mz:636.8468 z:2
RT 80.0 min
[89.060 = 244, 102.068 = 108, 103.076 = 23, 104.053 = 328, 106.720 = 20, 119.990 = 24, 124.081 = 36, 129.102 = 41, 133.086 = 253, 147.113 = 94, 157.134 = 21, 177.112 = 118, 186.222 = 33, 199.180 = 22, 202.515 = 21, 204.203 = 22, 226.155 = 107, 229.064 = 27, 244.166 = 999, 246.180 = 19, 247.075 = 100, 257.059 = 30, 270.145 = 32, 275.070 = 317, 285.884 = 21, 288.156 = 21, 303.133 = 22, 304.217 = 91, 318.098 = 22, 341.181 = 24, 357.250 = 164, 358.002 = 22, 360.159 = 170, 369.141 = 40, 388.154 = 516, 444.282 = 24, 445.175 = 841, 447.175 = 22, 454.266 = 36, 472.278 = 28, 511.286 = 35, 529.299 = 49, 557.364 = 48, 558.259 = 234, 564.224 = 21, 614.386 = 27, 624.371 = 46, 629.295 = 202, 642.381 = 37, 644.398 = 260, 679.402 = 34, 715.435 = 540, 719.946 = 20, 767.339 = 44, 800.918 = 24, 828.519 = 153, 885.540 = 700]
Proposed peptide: (fo)-DMLGLASSLLPK, 90%
Modifications: formylation on the N-terminus
Mass error: -0.4 ppm
Share of listed intensity explained: 78%
Bonds covered: 9 of 11
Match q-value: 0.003
Protein's organism: Synechocystis sp.
Neutral mass: 1271.679 Da
Residues whose order the peaks leave open: D1-M2, S8-L9
Fragment matches: 147.113 -> y1, 244.166 -> y2, 357.250 -> y3, 557.364 -> y5, 644.398 -> y6, 715.435 -> y7, 828.519 -> y8, 885.540 -> y9, 275.070 -> b2, 388.154 -> b3, 445.175 -> b4, 558.259 -> b5, 629.295 -> b6, 129.102 -> y1-H2O, 226.155 -> y2-H2O, 257.059 -> b2-H2O, 247.075 -> a2, 360.159 -> a3, 270.145 -> int SSL-H2O, 288.156 -> int SSL, 104.053 -> immonium M

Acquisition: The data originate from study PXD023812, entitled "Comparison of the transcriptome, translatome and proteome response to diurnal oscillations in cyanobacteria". Sample organism: Synechocystis sp. PCC 6803 substr. GT-I. Sample conditions: strain: PCC 6803 substrain GT-I; material: cells; medium: BG-11; setting: turbidostat photobioreactor, artificial day-night light regime, 7% CO2. enzyme=trypsin. Peptides were fragmented with HCD and the spectra were recorded on Q Exactive HF.